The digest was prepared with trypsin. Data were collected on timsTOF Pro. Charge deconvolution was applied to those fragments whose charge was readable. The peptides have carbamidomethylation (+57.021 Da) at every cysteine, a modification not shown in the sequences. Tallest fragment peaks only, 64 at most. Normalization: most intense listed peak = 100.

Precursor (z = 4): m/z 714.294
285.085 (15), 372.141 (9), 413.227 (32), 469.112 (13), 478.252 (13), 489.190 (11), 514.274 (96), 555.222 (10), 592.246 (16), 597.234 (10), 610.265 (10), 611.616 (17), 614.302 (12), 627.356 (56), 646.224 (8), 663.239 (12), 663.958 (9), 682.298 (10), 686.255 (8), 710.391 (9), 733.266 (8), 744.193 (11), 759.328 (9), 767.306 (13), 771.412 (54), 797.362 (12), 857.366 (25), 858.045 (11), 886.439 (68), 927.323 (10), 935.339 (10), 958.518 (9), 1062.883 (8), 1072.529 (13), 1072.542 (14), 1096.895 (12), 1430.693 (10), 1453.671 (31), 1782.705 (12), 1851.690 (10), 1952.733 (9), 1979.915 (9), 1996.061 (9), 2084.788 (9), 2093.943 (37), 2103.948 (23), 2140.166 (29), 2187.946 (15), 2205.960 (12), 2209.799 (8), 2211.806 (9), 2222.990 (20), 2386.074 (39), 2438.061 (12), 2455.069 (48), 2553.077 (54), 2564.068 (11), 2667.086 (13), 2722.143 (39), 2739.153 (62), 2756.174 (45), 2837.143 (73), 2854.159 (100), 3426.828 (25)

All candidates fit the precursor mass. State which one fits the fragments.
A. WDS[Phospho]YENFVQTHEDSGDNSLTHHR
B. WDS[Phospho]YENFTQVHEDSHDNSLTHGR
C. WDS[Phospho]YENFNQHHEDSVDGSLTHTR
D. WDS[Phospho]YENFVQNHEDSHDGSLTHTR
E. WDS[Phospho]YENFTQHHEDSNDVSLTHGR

C
The number of matched b and y ions is 7 for A, 7 for B, 15 for C, 12 for D and 7 for E.

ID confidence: very likely
Close rivals: WDSY[Phospho]ENFNQHHEDSVDGSLTHTR (long shot)
Explained peaks (best match): y3 at 413.227 | y4 at 514.274 | y5 at 627.356 | y7 at 771.412 | y8 at 886.439 | y10 at 1072.542 | y13 at 1453.671 | y16+++ at 611.616 | y17 at 1979.915 | y18 at 2093.943 | y19 at 2222.990 | y20 at 2386.074 | y21 at 2553.077 | b3 at 469.112 | b14++ at 935.339 | y19-NH3 at 2205.960 | y21-H3PO4 at 2455.069 | b5-H3PO4 at 663.239 | b18-H2O at 2209.799 | parent at 2854.159